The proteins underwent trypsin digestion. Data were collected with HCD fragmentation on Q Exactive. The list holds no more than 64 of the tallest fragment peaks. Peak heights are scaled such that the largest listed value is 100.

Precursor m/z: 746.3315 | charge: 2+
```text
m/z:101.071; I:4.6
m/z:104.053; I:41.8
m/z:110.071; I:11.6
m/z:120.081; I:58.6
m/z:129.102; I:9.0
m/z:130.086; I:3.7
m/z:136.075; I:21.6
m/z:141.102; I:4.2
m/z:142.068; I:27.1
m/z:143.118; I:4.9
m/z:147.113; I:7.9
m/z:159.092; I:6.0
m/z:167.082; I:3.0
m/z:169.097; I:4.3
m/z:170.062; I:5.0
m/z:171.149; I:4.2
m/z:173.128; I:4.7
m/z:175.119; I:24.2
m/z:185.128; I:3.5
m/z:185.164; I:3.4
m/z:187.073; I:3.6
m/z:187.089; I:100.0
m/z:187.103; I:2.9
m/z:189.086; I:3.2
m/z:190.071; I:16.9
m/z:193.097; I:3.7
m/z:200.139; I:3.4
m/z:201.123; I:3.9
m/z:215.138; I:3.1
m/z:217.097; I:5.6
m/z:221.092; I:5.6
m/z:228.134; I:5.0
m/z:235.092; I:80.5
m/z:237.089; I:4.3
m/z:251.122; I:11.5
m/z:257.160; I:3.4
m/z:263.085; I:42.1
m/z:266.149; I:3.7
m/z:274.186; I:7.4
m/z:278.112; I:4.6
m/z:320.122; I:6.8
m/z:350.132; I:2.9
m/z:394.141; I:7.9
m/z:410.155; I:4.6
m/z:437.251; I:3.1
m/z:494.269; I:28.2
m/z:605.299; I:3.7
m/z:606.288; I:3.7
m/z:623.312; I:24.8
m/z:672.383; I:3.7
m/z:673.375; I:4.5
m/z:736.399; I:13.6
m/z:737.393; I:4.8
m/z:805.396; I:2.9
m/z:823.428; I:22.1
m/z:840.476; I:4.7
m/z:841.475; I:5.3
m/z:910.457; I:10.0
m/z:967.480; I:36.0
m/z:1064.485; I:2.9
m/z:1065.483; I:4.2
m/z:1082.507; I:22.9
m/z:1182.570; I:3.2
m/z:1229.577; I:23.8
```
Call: MMFDGSSIEGYVR
Estimated confidence: 99%
Theoretical neutral mass: 1490.6534 Da
Precursor error: -3.3 ppm
Matched intensity: 63%
Neutral mass: 1490.648 Da
Stretches of unproven order: none
Peak assignments: 104.053 [M immonium], 120.081 [F immonium], 136.075 [Y immonium], 173.128 [internal SI-CO], 175.119 [y1], 193.097 [internal GY-CO], 201.123 [internal SI], 221.092 [internal GY], 235.092 [a2], 257.160 [y2-NH3], 263.085 [b2], 274.186 [y2], 320.122 [internal FDG], 350.132 [internal EGY], 394.141 [internal MFD], 410.155 [b3], 437.251 [y3], 494.269 [y4], 605.299 [y5-H2O], 606.288 [y5-NH3], 623.312 [y5], 736.399 [y6], 823.428 [y7], 910.457 [y8], 967.480 [y9], 1065.483 [y10-NH3], 1082.507 [y10], 1229.577 [y11]